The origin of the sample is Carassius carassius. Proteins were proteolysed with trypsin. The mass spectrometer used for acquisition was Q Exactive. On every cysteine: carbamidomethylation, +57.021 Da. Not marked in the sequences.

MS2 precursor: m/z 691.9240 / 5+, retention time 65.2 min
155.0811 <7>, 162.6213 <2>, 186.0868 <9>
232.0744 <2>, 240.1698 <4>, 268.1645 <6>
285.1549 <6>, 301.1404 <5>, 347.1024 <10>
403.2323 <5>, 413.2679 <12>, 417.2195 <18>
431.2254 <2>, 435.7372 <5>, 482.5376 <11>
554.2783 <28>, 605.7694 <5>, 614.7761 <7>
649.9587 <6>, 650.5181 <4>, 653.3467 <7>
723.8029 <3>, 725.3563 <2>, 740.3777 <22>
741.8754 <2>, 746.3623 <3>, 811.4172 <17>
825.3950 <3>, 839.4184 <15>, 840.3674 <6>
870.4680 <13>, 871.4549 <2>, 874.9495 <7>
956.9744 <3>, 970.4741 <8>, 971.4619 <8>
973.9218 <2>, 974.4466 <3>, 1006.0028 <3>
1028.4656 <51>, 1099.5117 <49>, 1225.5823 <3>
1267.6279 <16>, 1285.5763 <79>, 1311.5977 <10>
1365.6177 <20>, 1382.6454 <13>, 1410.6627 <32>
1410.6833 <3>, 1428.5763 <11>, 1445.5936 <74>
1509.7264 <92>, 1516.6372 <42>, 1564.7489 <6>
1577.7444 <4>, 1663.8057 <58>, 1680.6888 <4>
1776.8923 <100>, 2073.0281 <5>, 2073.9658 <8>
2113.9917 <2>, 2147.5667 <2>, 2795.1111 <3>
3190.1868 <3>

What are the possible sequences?
GQVITHKDGEDMVVPGLYACGEAGCASVHGANR, high

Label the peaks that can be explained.
417.2195 y4
554.2783 y5
653.3467 y6
740.3777 y7
811.4172 y8
1028.4656 y10
1099.5117 y11
614.7761 y12++
1285.5763 y13
1445.5936 y14
482.5376 y14+++
1516.6372 y15
973.9218 y19++
186.0868 b2
285.1549 b3
1311.5977 b12
1410.6627 b13
1509.7264 b14
1663.8057 b16
1776.8923 b17
970.4741 b18++
1006.0028 b19++
605.7694 y12-H2O++
1428.5763 y14-NH3
746.3623 b14-H2O++
155.0811 internal PG
232.0744 internal AC
268.1645 internal PGL
347.1024 internal CGE
431.2254 internal PGLY